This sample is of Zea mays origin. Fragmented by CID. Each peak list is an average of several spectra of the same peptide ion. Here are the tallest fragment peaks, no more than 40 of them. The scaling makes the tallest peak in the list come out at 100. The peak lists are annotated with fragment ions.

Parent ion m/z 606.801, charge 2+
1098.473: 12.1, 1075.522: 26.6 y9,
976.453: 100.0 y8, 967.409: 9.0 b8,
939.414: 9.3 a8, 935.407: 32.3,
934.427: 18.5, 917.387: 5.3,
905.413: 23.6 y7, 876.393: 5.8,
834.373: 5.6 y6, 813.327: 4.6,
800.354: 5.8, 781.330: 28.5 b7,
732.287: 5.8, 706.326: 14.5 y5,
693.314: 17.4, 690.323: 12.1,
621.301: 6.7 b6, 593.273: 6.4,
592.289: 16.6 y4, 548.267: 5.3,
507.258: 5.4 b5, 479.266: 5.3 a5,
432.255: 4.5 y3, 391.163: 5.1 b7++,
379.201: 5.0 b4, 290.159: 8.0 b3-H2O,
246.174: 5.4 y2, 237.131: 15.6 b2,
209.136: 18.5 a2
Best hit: HVAAQNC[Carbamidomethyl]WVK - almost certain
Modifications: carbamidomethylation on C7
Species: Zea mays